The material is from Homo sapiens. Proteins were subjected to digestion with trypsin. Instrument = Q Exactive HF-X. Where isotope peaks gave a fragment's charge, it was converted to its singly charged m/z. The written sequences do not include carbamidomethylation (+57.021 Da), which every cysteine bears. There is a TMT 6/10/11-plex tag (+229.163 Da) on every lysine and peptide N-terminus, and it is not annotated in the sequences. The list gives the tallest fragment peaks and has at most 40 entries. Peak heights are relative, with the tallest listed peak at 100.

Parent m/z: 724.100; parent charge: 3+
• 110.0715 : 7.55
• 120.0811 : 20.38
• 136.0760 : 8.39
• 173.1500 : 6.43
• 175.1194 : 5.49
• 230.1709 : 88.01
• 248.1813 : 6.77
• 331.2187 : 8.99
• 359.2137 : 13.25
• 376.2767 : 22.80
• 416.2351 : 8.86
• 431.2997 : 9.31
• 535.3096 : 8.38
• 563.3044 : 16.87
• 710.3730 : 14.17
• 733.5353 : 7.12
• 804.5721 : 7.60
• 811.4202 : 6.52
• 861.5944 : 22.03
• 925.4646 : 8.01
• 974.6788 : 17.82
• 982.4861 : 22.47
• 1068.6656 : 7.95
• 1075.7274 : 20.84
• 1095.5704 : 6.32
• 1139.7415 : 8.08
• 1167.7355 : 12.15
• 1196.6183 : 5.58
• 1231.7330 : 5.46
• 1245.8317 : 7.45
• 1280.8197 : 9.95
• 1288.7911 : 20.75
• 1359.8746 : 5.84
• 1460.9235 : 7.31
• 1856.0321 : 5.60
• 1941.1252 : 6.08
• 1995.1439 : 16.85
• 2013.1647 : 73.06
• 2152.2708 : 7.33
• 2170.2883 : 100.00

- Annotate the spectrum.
  parent+ = 2170.29; intact tag = 230.17; y1+ = 376.28; b7+ = 982.49; y4+ = 861.59; y6+ = 1075.73; imm(F) = 120.08; y5+ = 974.68; b3+ = 563.30; b4+ = 710.37; b1+ = 359.21; y4++ = 431.30; a1+ = 331.22; b2+ = 416.24; a3+ = 535.31; b6+ = 925.46; y3+ = 804.57; y8+ = 1245.83; y10+ = 1460.92; y2+ = 733.54; b5+ = 811.42; b8+ = 1095.57; y9+ = 1359.87; b9+ = 1196.62

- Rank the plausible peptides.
  EGFFTNGLTLGAKK
Confidence: 0.99

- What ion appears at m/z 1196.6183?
  The ion b9+ accounts for m/z 1196.6183: the first 9 residues (EGFFTNGLT), charge 1+.

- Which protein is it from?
  Profilin-2 (PFN2, P35080), residues 57 to 70.